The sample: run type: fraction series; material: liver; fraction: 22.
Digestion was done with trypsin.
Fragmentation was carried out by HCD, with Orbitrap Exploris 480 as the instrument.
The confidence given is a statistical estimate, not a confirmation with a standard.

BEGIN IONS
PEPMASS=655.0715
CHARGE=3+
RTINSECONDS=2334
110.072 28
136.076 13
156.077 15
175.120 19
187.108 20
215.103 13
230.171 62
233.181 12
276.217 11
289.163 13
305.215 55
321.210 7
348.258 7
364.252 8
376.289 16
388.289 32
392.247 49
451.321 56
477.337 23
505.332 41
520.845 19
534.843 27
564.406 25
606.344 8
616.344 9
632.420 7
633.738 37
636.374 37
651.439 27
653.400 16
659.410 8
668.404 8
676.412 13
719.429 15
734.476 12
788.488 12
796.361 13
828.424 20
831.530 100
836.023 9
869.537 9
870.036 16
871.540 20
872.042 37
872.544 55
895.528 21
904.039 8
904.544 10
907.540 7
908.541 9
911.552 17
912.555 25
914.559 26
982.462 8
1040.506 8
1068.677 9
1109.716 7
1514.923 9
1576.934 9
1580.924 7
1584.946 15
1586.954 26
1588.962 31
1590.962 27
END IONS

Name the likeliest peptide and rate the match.
(tmtpro)-SIMK(tmtpro)PM(ox)SLK(tmtpro) - 0.99

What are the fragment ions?
305.215,cleaved tag
364.252,a1
392.247,b1
451.321,y1
477.337,a2
505.332,b2
534.843,b4++
564.406,y2
633.738,precursor-CH4SO+++
636.374,b3
651.439,y3
734.476,y4-CH4SO
831.530,y5-CH4SO
895.528,y5
1068.677,b4

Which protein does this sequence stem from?
3-hydroxyanthranilate 3,4-dioxygenase (Haao, Q78JT3), residues 176 to 184.

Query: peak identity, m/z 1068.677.
For m/z 1068.677, the assignment is b4: the first 4 residues (SIMK), charge 1+.

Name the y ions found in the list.
y1, y2, y3 and y5.